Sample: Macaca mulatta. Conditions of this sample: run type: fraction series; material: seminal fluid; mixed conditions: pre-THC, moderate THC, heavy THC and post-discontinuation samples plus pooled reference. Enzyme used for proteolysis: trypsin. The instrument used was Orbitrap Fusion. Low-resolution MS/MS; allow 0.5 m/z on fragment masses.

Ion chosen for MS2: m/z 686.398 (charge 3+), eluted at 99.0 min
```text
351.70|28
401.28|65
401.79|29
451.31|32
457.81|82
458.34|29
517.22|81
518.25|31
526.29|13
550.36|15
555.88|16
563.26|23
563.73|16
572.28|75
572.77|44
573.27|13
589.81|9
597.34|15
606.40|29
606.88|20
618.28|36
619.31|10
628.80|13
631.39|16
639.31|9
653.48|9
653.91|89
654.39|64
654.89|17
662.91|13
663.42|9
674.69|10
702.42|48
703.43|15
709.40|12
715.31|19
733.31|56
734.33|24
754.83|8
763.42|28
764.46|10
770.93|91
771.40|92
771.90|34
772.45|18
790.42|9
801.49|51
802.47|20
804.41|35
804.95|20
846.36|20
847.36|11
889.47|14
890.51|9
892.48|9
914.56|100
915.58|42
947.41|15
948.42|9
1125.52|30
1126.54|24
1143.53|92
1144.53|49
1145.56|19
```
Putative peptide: (tmtpro)-AAAIAVLPVTLDTPMNR (99%)
Bonds covered: 9 of 16
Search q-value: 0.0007
Precursor neutral mass: 2056.172 Da
Fragment matches: 517.22: y4, 618.28: y5, 733.31: y6, 846.36: y7, 947.41: y8, 1143.53: y10, 572.28: y10++, 628.80: y11++, 631.39: b4, 702.42: b5, 801.49: b6, 914.56: b7, 555.88: b9++, 606.40: b10++, 662.91: b11++, 771.40: b13++, 715.31: y6-H2O, 597.34: b10-H2O++, 653.91: b11-H2O++, 619.31: y5 isotope, 703.43: b5 isotope, 734.33: y6 isotope, 802.47: b6 isotope, 847.36: y7 isotope, 915.58: b7 isotope, 948.42: y8 isotope, 1144.53: y10 isotope